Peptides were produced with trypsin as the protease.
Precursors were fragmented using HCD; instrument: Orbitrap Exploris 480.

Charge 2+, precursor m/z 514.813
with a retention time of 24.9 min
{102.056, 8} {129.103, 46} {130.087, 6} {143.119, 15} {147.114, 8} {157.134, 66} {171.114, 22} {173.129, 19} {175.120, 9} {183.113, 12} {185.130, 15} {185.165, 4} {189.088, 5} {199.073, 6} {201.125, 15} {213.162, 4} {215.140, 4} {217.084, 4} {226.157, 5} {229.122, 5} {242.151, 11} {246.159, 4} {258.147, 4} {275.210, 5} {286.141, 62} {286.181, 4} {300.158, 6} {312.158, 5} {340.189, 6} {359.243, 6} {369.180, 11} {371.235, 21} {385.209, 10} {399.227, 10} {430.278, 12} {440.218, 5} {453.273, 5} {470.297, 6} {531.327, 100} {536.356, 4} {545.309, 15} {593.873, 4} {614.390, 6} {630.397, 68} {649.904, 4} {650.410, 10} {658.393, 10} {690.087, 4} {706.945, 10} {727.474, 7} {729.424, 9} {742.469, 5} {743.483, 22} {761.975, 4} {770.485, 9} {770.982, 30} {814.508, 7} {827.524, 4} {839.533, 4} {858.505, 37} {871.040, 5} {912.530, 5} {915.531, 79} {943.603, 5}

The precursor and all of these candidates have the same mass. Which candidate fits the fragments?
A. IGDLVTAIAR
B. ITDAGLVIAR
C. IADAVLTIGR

Option: A; peptide: IGDLVTAIAR.

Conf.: firm
Marked peaks:
mz,ion
175.120,y1
246.159,y2
359.243,y3
430.278,y4
531.327,y5
630.397,y6
743.483,y7
858.505,y8
915.531,y9
171.114,b2
286.141,b3
399.227,b4
143.119,a2
258.147,a3
157.134,AI-CO internal
173.129,VT-CO internal
183.113,VT-H2O internal
185.130,AI internal
185.165,LV-CO internal
201.125,VT internal
213.162,LV internal
385.209,GDLV internal